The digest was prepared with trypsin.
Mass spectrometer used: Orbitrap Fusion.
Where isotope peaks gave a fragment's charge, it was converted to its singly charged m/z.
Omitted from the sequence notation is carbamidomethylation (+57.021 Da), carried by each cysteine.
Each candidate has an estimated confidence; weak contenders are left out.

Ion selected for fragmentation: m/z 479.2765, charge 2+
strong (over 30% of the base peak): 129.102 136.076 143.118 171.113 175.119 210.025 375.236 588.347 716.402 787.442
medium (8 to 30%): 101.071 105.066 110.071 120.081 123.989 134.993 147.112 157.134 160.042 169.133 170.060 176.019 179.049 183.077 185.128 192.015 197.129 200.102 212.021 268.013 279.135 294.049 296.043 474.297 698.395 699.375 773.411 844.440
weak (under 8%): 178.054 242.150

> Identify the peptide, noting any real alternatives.
GLAQNVSIR, probability 99%

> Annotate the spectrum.
imm. Q = 101.07, a2 = 143.12, LA-CO internal = 157.13, b2 = 171.11, y1 = 175.12, LA internal = 185.13, AQ internal = 200.10, b3 = 242.15, y3 = 375.24, y5 = 588.35, y6-H2O = 698.40, y6-NH3 = 699.38, y6 = 716.40, y7 = 787.44

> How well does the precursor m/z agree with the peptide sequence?
Calc. m/z 479.2774, error -2.0 ppm.

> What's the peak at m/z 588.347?
The ion y5 gives the peak at m/z 588.347; it corresponds to the last 5 residues (NVSIR), charge 1+.